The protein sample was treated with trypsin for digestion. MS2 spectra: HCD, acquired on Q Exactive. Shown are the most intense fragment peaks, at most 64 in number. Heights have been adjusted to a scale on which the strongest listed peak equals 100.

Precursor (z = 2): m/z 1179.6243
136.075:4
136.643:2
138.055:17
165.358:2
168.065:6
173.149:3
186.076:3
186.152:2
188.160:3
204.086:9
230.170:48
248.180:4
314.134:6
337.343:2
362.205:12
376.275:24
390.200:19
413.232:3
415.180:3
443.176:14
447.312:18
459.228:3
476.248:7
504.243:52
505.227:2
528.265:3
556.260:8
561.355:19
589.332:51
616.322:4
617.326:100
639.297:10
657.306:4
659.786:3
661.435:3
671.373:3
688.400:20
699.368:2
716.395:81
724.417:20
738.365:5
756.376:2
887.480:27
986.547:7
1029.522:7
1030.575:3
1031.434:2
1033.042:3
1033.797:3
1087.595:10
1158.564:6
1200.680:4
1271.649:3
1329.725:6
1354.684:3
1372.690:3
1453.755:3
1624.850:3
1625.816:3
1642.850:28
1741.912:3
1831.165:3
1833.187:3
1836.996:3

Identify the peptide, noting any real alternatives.
[TMT6plex]-C[Carbamidomethyl]NLVPTDEITVYYNAK[TMT6plex]
Probability correct: 0.99
Lower-ranked matches: none close

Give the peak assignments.
376.275 is y1, 447.312 is y2, 561.355 is y3, 724.417 is y4, 887.480 is y5, 986.547 is y6, 1087.595 is y7, 1200.680 is y8, 1329.725 is y9, 1642.850 is y12, 1741.912 is y13, 390.200 is b1, 504.243 is b2, 617.326 is b3, 716.395 is b4, 1029.522 is b7, 1158.564 is b8, 1271.649 is b9, 1372.690 is b10, 1624.850 is y12-H2O, 1625.816 is y12-NH3, 1836.996 is y14-H2O, 699.368 is b4-NH3, 1354.684 is b10-H2O, 1453.755 is b11-H2O, 362.205 is a1, 476.248 is a2, 589.332 is a3, 688.400 is a4, 314.134 is internal PTD, 443.176 is internal PTDE, 556.260 is internal PTDEI, 657.306 is internal PTDEIT, 136.075 is imm(Y), 230.170 is tag ion

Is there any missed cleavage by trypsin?
It has none.

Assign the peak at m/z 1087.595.
The peak at m/z 1087.595 comes from y7, that is, the last 7 residues (TVYYNAK), charge 1+.